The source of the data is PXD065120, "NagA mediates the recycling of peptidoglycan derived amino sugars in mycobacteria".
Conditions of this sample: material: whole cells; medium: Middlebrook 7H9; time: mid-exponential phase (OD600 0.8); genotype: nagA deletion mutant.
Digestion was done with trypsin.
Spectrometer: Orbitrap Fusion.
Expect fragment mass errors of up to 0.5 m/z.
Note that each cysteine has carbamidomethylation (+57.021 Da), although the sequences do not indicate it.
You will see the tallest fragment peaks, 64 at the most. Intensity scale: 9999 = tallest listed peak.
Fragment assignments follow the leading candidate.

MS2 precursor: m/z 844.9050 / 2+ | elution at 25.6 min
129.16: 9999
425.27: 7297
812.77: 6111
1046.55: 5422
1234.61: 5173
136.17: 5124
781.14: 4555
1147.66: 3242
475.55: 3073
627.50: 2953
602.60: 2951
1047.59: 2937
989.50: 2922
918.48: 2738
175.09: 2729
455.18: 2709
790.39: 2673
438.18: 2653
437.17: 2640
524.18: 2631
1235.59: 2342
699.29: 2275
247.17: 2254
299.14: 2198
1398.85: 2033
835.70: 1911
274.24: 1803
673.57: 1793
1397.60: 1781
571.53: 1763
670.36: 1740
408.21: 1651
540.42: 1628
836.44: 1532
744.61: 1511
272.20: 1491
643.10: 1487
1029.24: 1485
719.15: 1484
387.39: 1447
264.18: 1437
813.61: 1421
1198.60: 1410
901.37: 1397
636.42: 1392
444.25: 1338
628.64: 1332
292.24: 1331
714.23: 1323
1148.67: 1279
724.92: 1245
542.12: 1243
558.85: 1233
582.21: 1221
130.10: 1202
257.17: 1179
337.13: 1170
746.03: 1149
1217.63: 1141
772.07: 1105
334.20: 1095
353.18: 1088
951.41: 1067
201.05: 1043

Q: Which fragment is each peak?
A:
| m/z | ion |
|---|---|
| 175.09 | y1 |
| 425.27 | y3 |
| 540.42 | y4 |
| 790.39 | y6 |
| 918.48 | y7 |
| 989.50 | y8 |
| 1046.55 | y9 |
| 1147.66 | y10 |
| 1234.61 | y11 |
| 1397.60 | y12 |
| 699.29 | y12++ |
| 781.14 | y13++ |
| 292.24 | b2 |
| 455.18 | b3 |
| 408.21 | y3-NH3 |
| 274.24 | b2-H2O |
| 437.17 | b3-H2O |
| 438.18 | b3-NH3 |
| 264.18 | a2 |
| 136.17 | imm Y |
| 1047.59 | y9 isotope |
| 1148.67 | y10 isotope |
| 1235.59 | y11 isotope |

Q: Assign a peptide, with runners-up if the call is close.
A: KYYSTGAQYSDHLR 0.99

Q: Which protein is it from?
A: Acyl-CoA dehydrogenase (MSMEI_3175, I7FLM8), residues 158 to 171.

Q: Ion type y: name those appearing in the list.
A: y1, y3, y4, y6, y7, y8, y9, y10, y11, y12 and y13.

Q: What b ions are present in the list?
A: b2 and b3.